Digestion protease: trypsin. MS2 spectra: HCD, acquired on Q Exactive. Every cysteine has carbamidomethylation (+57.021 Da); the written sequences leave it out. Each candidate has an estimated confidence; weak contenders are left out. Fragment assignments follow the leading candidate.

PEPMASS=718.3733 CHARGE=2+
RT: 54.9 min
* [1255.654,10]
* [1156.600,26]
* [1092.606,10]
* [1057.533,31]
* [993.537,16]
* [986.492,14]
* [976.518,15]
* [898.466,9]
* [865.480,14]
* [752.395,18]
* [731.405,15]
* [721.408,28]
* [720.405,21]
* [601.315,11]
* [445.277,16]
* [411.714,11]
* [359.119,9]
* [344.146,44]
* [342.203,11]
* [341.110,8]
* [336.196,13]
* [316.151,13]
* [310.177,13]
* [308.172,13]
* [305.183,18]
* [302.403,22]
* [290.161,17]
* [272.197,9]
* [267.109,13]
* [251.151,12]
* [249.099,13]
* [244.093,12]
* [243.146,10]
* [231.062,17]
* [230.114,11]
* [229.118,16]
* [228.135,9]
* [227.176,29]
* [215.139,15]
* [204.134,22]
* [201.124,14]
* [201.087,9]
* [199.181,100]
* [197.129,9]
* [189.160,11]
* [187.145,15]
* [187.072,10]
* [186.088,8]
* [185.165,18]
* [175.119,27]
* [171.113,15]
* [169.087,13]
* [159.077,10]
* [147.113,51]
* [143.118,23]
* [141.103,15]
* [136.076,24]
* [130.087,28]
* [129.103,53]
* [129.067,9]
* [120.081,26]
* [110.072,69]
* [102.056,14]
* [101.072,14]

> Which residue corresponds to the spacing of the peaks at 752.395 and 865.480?
Measured gap 113.085 versus residue mass 113.084: a match to leucine or isoleucine (L/I).

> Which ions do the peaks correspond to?
y1 (147.113); y2 (310.177); y5 (752.395); y6 (865.480); y7 (993.537); y8 (1092.606); b2 (231.062); b3 (344.146); y1-H2O (129.103); y1-NH3 (130.087); y7-NH3 (976.518); a3 (316.151); Imm-Q (101.072); Imm-E (102.056); Imm-Y (136.076)

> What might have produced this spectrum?
DDIVQLK(+114.04)EAYK, confident

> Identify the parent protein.
tRNA pseudouridine synthase Pus10 (PUS10, Q3MIT2), residues 177 to 187.

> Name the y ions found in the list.
y1, y2, y5, y6, y7 and y8.

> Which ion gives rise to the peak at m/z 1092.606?
m/z 1092.606, ion y8, the last 8 residues (VQLKEAYK), charge 1+.

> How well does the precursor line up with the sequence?
Theoretical m/z = 718.3750, thus error = -2.4 ppm.